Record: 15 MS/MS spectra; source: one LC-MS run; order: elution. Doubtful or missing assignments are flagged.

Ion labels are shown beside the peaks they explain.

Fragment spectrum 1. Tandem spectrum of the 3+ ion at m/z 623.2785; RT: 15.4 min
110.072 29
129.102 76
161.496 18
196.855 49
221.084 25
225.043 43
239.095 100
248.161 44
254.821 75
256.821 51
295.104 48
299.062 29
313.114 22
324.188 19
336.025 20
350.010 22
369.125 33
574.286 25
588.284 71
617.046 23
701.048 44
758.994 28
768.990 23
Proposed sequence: none found

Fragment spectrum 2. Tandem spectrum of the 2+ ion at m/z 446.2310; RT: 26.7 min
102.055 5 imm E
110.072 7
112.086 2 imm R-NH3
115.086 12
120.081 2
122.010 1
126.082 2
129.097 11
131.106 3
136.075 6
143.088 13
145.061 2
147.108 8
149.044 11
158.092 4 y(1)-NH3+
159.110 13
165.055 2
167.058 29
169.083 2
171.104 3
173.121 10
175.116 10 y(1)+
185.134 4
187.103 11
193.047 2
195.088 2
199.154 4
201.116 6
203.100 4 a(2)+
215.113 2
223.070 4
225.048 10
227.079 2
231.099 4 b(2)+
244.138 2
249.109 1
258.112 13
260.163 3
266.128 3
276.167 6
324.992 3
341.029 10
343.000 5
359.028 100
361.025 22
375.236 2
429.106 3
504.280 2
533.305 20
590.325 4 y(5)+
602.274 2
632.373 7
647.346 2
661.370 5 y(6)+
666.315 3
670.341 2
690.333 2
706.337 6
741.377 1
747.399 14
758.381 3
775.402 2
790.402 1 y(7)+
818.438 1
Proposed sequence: TEAASEKR
Estimated confidence: 0.45
Runners-up: TETKQER [0.15]

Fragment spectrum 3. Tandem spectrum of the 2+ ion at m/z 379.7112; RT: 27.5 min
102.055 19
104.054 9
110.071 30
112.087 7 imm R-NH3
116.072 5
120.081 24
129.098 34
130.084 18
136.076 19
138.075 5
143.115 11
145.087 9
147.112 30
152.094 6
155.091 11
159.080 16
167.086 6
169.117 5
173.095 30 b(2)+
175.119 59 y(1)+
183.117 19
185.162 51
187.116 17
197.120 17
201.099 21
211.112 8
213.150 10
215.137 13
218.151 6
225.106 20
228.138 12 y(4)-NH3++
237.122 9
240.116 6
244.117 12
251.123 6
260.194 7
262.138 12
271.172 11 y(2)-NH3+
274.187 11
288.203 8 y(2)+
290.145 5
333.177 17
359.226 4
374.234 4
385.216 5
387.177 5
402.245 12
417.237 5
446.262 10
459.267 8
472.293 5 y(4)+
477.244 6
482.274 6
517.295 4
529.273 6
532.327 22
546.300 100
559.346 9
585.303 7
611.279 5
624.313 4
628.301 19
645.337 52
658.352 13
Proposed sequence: TANSPLR
Estimated confidence: 0.40
Runners-up: EVAGGAVR [0.25]

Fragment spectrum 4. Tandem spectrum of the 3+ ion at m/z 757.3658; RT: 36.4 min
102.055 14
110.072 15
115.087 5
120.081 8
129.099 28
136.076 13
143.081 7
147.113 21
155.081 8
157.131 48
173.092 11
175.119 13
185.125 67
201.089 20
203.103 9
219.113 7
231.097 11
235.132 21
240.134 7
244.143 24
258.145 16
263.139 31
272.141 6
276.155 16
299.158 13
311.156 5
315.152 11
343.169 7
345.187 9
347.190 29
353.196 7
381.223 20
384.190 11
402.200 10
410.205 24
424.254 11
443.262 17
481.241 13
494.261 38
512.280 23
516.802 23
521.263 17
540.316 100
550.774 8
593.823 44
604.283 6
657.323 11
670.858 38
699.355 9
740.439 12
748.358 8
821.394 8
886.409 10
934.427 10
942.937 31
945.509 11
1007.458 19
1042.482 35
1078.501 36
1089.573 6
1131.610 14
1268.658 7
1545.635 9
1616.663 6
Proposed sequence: no confident match

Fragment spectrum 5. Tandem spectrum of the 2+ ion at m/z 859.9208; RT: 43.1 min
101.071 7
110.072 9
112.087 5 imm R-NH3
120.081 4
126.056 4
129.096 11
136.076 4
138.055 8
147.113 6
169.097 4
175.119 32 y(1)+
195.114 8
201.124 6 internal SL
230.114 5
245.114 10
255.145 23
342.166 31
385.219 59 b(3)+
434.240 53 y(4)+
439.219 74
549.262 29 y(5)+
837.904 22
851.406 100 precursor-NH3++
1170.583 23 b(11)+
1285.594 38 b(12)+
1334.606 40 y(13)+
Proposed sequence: RLDNPGSLTTDDSATR
Estimated confidence: 0.85
Mass error: +2.3 ppm
Bonds covered: 4 of 15
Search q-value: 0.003

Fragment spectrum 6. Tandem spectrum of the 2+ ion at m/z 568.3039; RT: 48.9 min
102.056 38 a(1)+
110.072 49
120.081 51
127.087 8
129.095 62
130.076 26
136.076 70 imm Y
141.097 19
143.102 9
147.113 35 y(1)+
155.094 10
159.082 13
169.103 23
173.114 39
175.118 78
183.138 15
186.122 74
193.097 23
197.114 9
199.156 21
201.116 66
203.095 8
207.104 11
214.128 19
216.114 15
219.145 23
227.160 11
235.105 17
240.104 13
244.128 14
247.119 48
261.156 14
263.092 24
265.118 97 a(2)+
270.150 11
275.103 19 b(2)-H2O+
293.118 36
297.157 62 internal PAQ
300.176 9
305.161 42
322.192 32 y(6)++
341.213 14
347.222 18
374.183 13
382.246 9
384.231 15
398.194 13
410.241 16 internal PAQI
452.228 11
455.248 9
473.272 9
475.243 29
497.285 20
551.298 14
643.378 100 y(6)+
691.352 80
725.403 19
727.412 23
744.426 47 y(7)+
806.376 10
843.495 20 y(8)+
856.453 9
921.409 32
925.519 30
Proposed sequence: EYVTPAQISK
Estimated confidence: 0.90
Mass error: +1.0 ppm
Bonds covered: 4 of 9
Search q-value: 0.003
From protein: E3 UFM1-protein ligase 1 (UFL1, Q5ZMG1)
Residues: 55-64

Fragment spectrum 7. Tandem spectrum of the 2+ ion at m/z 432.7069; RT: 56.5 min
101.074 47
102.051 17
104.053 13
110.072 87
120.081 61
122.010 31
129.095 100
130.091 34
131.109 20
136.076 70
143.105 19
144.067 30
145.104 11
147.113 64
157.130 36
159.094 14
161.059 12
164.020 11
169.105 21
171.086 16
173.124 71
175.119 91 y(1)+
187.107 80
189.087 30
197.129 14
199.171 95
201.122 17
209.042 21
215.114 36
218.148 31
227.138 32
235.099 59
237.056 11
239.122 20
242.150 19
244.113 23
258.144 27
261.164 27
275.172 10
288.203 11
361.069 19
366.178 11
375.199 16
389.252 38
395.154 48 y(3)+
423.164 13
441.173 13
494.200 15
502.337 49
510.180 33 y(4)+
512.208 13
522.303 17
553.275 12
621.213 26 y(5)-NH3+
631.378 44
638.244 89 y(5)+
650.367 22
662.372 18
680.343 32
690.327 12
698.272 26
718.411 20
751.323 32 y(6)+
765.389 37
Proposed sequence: LLQDAC[Methylthio]R
Estimated confidence: 0.90
Mass error: -0.1 ppm
Bonds covered: 5 of 6
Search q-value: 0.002
From protein: Xanthine dehydrogenase/oxidase (XDH, P47990)
Residues: 508-514

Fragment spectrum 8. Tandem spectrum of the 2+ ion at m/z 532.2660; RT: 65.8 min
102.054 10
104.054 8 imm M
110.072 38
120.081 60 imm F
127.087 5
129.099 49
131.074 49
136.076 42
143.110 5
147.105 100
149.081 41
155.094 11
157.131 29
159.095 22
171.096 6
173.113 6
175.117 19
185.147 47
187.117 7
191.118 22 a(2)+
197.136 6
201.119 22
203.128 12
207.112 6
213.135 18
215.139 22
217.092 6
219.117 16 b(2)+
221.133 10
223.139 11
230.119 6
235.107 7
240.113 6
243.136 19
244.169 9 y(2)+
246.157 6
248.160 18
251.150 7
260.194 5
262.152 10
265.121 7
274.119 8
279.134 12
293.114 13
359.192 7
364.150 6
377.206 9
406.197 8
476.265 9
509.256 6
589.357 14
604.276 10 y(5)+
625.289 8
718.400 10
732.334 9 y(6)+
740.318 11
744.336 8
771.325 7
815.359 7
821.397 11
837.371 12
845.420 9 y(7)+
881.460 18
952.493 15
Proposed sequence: AFLQMDNPK
Estimated confidence: 0.55

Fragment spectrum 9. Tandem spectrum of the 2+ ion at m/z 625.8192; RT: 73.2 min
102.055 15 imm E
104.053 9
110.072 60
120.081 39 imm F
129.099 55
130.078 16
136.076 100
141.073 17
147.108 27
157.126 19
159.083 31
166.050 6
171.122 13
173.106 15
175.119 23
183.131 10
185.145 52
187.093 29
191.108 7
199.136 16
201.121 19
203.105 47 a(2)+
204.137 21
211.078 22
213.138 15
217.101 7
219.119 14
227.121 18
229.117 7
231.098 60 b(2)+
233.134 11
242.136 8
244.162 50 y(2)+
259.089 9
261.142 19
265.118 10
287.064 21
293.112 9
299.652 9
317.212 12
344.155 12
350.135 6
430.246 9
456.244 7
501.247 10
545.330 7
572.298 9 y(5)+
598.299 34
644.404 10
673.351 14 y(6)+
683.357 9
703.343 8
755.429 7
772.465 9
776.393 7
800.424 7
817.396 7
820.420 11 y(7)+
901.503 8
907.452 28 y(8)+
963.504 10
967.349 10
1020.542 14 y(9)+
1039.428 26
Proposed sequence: TEISFTVNDPK
Estimated confidence: 0.85
Mass error: +3.8 ppm
Bonds covered: 6 of 10
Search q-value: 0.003
From protein: Sodium/potassium-transporting ATPase subunit beta-1 (ATP1B1, P08251)
Residues: 87-97

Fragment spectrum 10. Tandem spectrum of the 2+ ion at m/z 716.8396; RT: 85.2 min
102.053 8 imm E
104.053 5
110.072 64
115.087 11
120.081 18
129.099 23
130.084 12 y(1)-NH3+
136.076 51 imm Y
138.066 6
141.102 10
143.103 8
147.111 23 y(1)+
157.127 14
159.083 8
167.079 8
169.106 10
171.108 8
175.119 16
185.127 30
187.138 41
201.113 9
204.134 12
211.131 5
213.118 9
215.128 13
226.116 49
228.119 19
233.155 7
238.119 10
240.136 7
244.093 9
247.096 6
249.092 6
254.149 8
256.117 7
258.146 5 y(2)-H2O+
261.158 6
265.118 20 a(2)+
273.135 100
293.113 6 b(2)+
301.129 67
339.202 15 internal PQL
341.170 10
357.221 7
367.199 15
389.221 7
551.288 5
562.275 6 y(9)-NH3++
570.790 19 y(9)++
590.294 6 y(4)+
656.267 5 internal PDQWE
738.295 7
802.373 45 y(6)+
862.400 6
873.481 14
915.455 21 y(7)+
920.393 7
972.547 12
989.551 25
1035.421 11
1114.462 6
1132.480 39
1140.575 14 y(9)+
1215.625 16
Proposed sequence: YEPQLPDQWEK
Estimated confidence: 0.80

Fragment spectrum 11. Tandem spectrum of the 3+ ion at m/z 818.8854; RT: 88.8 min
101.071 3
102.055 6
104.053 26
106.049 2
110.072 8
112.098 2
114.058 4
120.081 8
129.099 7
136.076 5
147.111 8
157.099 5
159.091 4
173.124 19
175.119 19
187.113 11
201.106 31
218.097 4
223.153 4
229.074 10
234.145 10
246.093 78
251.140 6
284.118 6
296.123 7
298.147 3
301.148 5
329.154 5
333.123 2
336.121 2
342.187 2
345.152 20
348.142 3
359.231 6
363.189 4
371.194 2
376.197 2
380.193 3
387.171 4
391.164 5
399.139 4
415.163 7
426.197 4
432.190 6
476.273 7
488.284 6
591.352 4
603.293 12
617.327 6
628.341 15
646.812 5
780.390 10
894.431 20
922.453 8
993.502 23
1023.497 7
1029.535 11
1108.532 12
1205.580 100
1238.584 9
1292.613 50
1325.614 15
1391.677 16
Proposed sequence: unknown
Seems to contain ions of: MNVSPDVNYEELAR, charge 2, m/z 818.89; its peaks: y(1)+ 175.119, b(2)+ 246.093, b(4)+ 432.190, y(4)+ 488.284, y(5)+ 617.327, y(6)+ 780.390, y(7)+ 894.431, y(8)+ 993.502, y(9)+ 1108.532, y(10)+ 1205.580, y(11)+ 1292.613, y(12)+ 1391.677

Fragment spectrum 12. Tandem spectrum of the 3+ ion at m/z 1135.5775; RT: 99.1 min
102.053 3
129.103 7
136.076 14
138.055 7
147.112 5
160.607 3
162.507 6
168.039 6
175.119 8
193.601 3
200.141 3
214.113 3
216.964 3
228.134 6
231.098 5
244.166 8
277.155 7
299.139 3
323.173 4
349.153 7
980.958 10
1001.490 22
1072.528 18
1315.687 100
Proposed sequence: no peptide assigned

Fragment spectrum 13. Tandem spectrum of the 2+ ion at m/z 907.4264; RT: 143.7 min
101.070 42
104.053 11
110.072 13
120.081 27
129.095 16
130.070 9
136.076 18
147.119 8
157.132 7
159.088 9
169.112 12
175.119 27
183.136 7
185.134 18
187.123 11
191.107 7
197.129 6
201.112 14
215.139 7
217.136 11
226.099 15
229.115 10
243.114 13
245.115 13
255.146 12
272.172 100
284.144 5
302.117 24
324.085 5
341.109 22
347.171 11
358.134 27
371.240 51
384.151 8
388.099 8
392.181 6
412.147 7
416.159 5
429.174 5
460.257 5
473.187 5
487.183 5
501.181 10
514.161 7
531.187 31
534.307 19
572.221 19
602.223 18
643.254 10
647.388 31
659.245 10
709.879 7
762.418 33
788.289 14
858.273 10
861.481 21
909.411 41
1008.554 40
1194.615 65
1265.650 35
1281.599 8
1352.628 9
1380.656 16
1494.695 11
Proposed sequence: unidentified

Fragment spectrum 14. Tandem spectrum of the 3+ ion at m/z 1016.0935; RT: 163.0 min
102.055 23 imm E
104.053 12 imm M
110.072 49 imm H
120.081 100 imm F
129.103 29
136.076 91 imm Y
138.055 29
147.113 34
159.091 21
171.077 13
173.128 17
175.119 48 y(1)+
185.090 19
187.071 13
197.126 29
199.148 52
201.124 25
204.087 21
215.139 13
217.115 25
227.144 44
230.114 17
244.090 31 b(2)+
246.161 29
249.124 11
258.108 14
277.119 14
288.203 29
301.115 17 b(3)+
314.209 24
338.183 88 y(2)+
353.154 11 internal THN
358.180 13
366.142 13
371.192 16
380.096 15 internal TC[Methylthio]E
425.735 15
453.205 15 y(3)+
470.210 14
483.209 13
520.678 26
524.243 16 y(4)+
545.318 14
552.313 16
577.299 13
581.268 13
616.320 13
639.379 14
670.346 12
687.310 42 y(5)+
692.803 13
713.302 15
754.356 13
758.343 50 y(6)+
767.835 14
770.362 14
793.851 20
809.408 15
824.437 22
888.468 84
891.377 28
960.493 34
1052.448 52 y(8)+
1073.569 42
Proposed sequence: NEGIDLTHNPEFTTC[Methylthio]EFYMAYADYR
Estimated confidence: 0.90
Mass error: -1.1 ppm
Bonds covered: 9 of 24
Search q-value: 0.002

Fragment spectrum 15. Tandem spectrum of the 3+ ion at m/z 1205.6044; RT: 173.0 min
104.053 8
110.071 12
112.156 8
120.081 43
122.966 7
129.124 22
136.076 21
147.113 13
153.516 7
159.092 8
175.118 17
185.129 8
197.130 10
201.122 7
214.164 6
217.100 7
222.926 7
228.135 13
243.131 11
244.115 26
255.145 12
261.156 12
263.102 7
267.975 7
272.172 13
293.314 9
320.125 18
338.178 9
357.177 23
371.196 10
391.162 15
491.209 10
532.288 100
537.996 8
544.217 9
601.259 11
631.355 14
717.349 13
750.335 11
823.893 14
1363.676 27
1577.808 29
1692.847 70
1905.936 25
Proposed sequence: no peptide assigned

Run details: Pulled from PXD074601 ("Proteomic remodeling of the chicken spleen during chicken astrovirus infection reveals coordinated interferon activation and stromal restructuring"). Taxonomy: Gallus gallus. Experimental condition: strain: specific-pathogen-free White Leghorn; material: spleen; time: 4 days post-infection. Enzyme: trypsin. The measurements were made on Q Exactive.